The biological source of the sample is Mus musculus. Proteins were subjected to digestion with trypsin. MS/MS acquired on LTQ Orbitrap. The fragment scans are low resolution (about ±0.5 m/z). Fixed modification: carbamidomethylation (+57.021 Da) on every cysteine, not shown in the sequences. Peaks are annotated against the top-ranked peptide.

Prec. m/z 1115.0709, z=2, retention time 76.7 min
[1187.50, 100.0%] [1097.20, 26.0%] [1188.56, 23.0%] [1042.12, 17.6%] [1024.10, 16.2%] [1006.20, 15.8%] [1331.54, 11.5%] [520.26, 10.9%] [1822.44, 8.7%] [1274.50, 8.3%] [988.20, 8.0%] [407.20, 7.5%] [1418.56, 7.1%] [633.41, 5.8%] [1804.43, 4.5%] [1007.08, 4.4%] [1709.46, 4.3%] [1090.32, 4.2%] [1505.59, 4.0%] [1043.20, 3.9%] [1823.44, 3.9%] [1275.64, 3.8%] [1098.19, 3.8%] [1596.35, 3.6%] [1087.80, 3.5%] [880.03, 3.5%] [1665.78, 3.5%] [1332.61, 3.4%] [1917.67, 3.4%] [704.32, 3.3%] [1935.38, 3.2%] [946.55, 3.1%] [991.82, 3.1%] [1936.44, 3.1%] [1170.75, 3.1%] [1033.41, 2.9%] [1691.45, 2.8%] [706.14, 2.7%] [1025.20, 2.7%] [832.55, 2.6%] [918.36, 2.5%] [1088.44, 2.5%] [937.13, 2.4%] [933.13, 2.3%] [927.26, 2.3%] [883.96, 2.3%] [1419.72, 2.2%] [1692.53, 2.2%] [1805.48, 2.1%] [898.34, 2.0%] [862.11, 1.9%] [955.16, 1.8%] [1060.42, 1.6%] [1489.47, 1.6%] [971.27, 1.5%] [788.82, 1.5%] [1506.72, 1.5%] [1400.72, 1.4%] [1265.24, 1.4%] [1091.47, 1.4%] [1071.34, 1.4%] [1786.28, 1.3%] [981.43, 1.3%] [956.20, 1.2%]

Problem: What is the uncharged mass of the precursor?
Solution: The calculation (m/z − 1.00728) × 2 returns 2228.127 Da.

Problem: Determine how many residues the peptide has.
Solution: Its length is 21 residues.

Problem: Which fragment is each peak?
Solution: 407.20 y3, 520.26 y4, 633.41 y5, 704.32 y6, 832.55 y7, 946.55 y8, 1033.41 y9, 1090.32 y10, 1187.50 y11, 1274.50 y12, 1331.54 y13, 1418.56 y14, 1505.59 y15, 1665.78 y16, 883.96 y17^2, 991.82 y19^2, 898.34 b8, 955.16 b9, 1042.12 b10, 1596.35 b16, 1709.46 b17, 1822.44 b18, 918.36 y18-H2O^2, 706.14 b6-H2O, 880.03 b8-H2O, 937.13 b9-H2O, 1024.10 b10-H2O, 1265.24 b13-H2O, 1691.45 b17-H2O, 1917.67 b19-H2O, 956.20 b9 13C, 1025.20 b10-H2O 13C, 1043.20 b10 13C, 1091.47 y10 13C, 1188.56 y11 13C, 1275.64 y12 13C, 1332.61 y13 13C, 1419.72 y14 13C, 1506.72 y15 13C, 1823.44 b18 13C

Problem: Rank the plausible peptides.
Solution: VFESTCSSGSPGSNQALLLLR(+6.02) - very high, 99%

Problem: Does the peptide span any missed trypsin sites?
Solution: None present.